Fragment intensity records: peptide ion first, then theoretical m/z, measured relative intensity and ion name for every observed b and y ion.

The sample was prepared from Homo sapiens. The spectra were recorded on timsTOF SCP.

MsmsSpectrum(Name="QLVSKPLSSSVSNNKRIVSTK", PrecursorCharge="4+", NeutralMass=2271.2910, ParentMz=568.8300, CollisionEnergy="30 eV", msms=[(434.261, 9, "y(4)"), (547.345, 9, "y(5)"), (556.345, 64, "b(5)"), (573.833, 73, "y(10)++"), (666.883, 53, "y(12)++"), (710.399, 61, "y(13)++"), (753.915, 90, "y(14)++"), (810.457, 77, "y(15)++"), (858.984, 100, "y(16)++"), (1146.659, 25, "y(10)")])

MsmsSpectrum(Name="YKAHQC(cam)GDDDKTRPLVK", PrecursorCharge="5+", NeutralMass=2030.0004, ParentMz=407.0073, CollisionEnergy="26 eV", msms=[(292.166, 71, "b(2)"), (306.713, 64, "y(5)++"), (359.265, 49, "y(3)"), (423.190, 63, "b(7)++"), (456.318, 40, "y(4)"), (536.311, 77, "y(9)++"), (612.419, 39, "y(5)"), (622.336, 100, "y(11)++"), (628.320, 88, "b(5)"), (702.351, 46, "y(12)++"), (713.467, 71, "y(6)"), (845.372, 17, "b(7)")])

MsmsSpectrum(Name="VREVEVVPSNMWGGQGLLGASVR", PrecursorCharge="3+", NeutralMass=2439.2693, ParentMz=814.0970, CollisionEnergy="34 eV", msms=[(274.187, 23, "y(2)"), (361.219, 35, "y(3)"), (385.219, 35, "b(3)"), (406.237, 11, "b(7)++"), (432.257, 46, "y(4)"), (450.767, 40, "y(9)++"), (454.764, 20, "b(8)++"), (479.277, 39, "y(10)++"), (484.288, 30, "b(4)"), (489.278, 69, "y(5)"), (498.280, 46, "b(9)++"), (507.788, 56, "y(11)++"), (555.301, 36, "b(10)++"), (600.828, 53, "y(12)++"), (602.362, 59, "y(6)"), (613.330, 35, "b(5)"), (620.821, 63, "b(11)++"), (666.348, 33, "y(13)++"), (712.399, 59, "b(6)"), (713.861, 28, "b(12)++"), (715.446, 27, "y(7)"), (723.370, 18, "y(14)++"), (742.372, 43, "b(13)++"), (770.882, 42, "b(14)++"), (772.468, 57, "y(8)"), (811.467, 100, "b(7)"), (815.412, 77, "y(16)++"), (834.912, 48, "b(15)++"), (863.422, 26, "b(16)++"), (864.946, 25, "y(17)++"), (900.526, 23, "y(9)"), (919.965, 42, "b(17)++"), (957.548, 32, "y(10)"), (976.507, 32, "b(18)++"), (995.552, 36, "b(9)"), (1005.017, 31, "b(19)++"), (1014.569, 100, "y(11)"), (1109.595, 21, "b(10)"), (1200.648, 26, "y(12)"), (1240.635, 11, "b(11)"), (1331.689, 9, "y(13)")])

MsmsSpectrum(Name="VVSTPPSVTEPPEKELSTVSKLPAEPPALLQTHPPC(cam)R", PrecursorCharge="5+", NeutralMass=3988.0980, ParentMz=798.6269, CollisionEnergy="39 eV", msms=[(265.131, 100, "y(4)++"), (286.176, 19, "b(3)"), (335.150, 67, "y(2)"), (387.224, 49, "b(4)"), (432.202, 22, "y(3)"), (529.255, 54, "y(4)"), (581.329, 97, "b(6)"), (596.816, 50, "y(10)++"), (645.343, 33, "y(11)++"), (666.314, 37, "y(5)"), (693.869, 52, "y(12)++"), (758.390, 59, "y(13)++"), (767.362, 50, "y(6)"), (767.430, 63, "b(8)"), (789.406, 86, "b(15)++"), (793.909, 52, "y(14)++"), (842.435, 42, "y(15)++"), (868.477, 48, "b(9)"), (895.420, 31, "y(7)"), (963.025, 54, "y(17)++"), (1008.504, 28, "y(8)")])

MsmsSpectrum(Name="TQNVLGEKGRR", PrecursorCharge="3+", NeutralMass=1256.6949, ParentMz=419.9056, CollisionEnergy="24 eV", msms=[(230.114, 41, "b(2)"), (344.156, 50, "b(3)"), (351.704, 59, "y(6)++"), (388.242, 33, "y(3)"), (408.246, 74, "y(7)++"), (435.738, 60, "b(8)++"), (457.780, 83, "y(8)++"), (514.802, 100, "y(9)++"), (516.336, 63, "y(4)"), (578.831, 63, "y(10)++"), (645.379, 28, "y(5)"), (702.401, 14, "y(6)")])

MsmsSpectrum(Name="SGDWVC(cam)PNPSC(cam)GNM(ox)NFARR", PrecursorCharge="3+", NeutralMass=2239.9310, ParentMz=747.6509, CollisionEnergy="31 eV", msms=[(260.088, 38, "b(3)"), (446.167, 76, "b(4)"), (545.235, 39, "b(5)"), (571.253, 74, "y(9)++"), (663.296, 70, "y(11)++"), (705.266, 43, "b(6)"), (720.317, 53, "y(12)++"), (768.843, 100, "y(13)++"), (848.859, 67, "y(14)++"), (898.393, 97, "y(15)++"), (916.362, 32, "b(8)")])

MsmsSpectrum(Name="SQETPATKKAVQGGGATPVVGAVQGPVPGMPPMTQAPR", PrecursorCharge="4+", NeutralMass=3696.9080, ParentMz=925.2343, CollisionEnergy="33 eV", msms=[(272.172, 27, "y(2)"), (343.209, 24, "y(3)"), (400.708, 37, "y(7)++"), (446.188, 20, "b(4)"), (449.234, 45, "y(8)++"), (471.267, 8, "y(4)"), (514.754, 35, "y(9)++"), (572.315, 21, "y(5)"), (591.792, 100, "y(11)++"), (689.852, 31, "y(13)++"), (718.363, 31, "y(14)++"), (756.394, 4, "b(16)++"), (782.392, 29, "y(15)++"), (800.408, 9, "y(7)"), (806.918, 13, "b(17)++"), (831.926, 18, "y(16)++"), (895.956, 33, "y(18)++"), (897.461, 53, "y(8)"), (904.979, 29, "b(19)++"), (954.513, 33, "b(20)++"), (983.024, 26, "b(21)++"), (1018.542, 42, "b(22)++"), (1028.502, 25, "y(9)"), (1068.076, 37, "b(23)++"), (1085.523, 14, "y(10)"), (1132.106, 21, "b(24)++"), (1160.616, 21, "b(25)++"), (1182.576, 7, "y(11)"), (1258.677, 23, "b(27)++")])

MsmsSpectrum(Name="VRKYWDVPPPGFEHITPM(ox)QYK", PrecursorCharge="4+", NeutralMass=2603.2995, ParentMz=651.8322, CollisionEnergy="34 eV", msms=[(256.177, 70, "b(2)"), (310.176, 56, "y(2)"), (367.211, 85, "b(5)++"), (384.272, 56, "b(3)"), (424.724, 69, "b(6)++"), (438.235, 75, "y(3)"), (474.259, 100, "b(7)++"), (517.260, 57, "y(8)++"), (522.785, 52, "b(8)++"), (547.335, 70, "b(4)"), (571.311, 65, "b(9)++"), (585.270, 42, "y(4)"), (682.323, 30, "y(5)"), (732.353, 69, "y(12)++"), (733.414, 76, "b(5)"), (780.879, 87, "y(13)++"), (783.371, 49, "y(6)"), (786.404, 49, "b(13)++"), (829.406, 91, "y(14)++"), (848.441, 46, "b(6)"), (947.510, 46, "b(7)")])

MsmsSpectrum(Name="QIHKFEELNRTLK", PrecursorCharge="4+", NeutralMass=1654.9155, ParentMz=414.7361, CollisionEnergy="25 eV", msms=[(316.198, 43, "y(5)++"), (361.245, 19, "y(3)"), (372.740, 66, "y(6)++"), (379.209, 65, "b(3)"), (501.783, 49, "y(8)++"), (575.317, 100, "y(9)++"), (631.389, 63, "y(5)"), (654.372, 63, "b(5)"), (707.894, 48, "y(11)++"), (873.515, 30, "y(7)"), (1002.558, 8, "y(8)"), (1149.626, 21, "y(9)")])

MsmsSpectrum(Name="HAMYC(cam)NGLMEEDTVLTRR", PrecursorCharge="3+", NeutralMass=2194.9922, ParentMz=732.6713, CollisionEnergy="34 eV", msms=[(331.220, 95, "y(2)"), (340.144, 69, "b(3)"), (373.238, 63, "y(6)++"), (417.655, 100, "b(7)++"), (430.751, 72, "y(7)++"), (495.272, 77, "y(8)++"), (503.207, 44, "b(4)"), (545.352, 45, "y(4)"), (559.794, 38, "y(9)++"), (625.314, 94, "y(10)++"), (644.420, 46, "y(5)"), (681.856, 10, "y(11)++"), (745.468, 36, "y(6)"), (767.388, 63, "y(13)++"), (834.302, 40, "b(7)"), (847.403, 62, "y(14)++"), (860.495, 10, "y(7)"), (928.935, 94, "y(15)++"), (947.386, 10, "b(8)"), (994.455, 56, "y(16)++"), (1029.974, 75, "y(17)++")])

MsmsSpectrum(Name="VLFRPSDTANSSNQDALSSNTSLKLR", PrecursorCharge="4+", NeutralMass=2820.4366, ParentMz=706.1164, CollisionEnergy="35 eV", msms=[(213.160, 42, "b(2)"), (288.203, 82, "y(2)"), (416.256, 100, "y(7)++"), (416.298, 51, "y(3)"), (458.748, 36, "b(8)++"), (459.772, 51, "y(8)++"), (494.267, 56, "b(9)++"), (503.288, 54, "y(9)++"), (516.329, 23, "b(4)"), (529.382, 24, "y(4)"), (551.288, 85, "b(10)++"), (559.830, 61, "y(10)++"), (616.414, 67, "y(5)"), (652.862, 46, "y(12)++"), (716.891, 88, "y(13)++"), (717.462, 43, "y(6)"), (815.441, 18, "b(7)"), (831.505, 21, "y(7)"), (916.489, 41, "b(8)"), (918.537, 38, "y(8)"), (987.526, 22, "b(9)"), (1005.569, 63, "y(9)")])

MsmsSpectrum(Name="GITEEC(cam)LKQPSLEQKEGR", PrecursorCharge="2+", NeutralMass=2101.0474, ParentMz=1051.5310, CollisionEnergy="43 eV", msms=[(232.140, 100, "y(2)"), (489.278, 43, "y(4)"), (617.337, 75, "y(5)"), (690.276, 76, "b(6)"), (803.360, 94, "b(7)"), (1043.548, 76, "y(9)"), (1059.514, 84, "b(9)"), (1171.607, 61, "y(10)")])

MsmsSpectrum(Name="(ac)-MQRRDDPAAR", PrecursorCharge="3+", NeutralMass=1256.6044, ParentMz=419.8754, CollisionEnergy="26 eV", msms=[(207.627, 4, "y(4)++"), (246.156, 4, "y(2)"), (302.117, 3, "b(2)"), (307.663, 4, "b(4)++"), (317.193, 8, "y(3)"), (365.177, 25, "b(5)++"), (400.704, 2, "y(7)++"), (414.246, 100, "y(4)"), (422.690, 79, "b(6)++"), (458.218, 2, "b(3)"), (471.217, 5, "b(7)++"), (478.755, 2, "y(8)++"), (506.735, 4, "b(8)++"), (529.273, 2, "y(5)"), (542.254, 3, "b(9)++"), (614.319, 1, "b(4)"), (644.300, 2, "y(6)"), (729.346, 3, "b(5)"), (844.373, 3, "b(6)"), (1012.463, 1, "b(8)")])